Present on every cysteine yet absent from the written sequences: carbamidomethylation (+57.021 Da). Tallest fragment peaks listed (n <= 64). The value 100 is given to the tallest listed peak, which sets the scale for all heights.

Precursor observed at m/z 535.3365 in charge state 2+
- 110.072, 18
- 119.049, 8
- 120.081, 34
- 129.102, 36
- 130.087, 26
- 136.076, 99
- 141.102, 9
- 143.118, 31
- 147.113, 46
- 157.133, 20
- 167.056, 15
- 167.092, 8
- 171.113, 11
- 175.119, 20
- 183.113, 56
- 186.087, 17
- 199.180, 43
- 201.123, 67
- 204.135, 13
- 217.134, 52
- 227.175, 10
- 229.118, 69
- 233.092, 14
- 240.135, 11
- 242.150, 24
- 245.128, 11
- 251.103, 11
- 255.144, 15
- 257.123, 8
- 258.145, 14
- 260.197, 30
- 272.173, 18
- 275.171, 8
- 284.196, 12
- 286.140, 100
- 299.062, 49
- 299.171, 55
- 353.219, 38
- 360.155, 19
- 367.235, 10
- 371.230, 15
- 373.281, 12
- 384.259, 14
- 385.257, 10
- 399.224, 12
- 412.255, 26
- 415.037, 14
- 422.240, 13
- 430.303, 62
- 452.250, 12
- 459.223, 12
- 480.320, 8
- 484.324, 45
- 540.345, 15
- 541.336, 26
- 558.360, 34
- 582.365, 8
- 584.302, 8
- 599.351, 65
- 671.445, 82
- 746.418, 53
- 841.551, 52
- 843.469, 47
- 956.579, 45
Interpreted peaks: 147.113: y1 +K, 260.197: y2 +L, 373.281: y3 +L, 430.303: y4 +G, 558.360: y5 +Q, 671.445: y6 +L, 841.551: y8 +GL, 956.579: y9 +N(deam), 229.118: b2 +LN(deam), 286.140: b3 +G, 399.224: b4 +L, 129.102: y1-H2O, 130.087: y1-NH3, 541.336: y5-NH3, 384.259: y7-NH3²⁺, 201.123: a2, 258.145: a3, 371.230: a4, 284.196: int(GLL), 299.171: int(LQG), 412.255: int(GLLQ)
Match: LN(deam)GLLQGLLK
Estimated confidence: 0.99
Other possibilities: none found
Elemental formula: C49H88N12O14; Mass error: +3.9 ppm; Backbone bonds with an ion: 9 of 9; From protein: Chaperone protein HtpG (htpG, A0AA91D8T4); Neutral mass: 1068.658 Da; Residues whose order the peaks leave open: none

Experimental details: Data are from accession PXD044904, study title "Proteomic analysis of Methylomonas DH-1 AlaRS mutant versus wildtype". Organism of origin: Methylomonas sp. The study asks why a single-point mutation (L219M) in alanyl-tRNA synthetase raises lactate tolerance in the methanotroph Methylomonas sp. DH-1. Whole-cell proteomes of strains carrying wild-type AlaRS or AlaRS L219M were compared under normal growth and lactate stress. The sample: strain: DH-1; material: cells; medium: nitrate mineral salts medium with 20% methane. Cleaved with trypsin. The instrument was Q Exactive Plus, and the fragmentation method was HCD.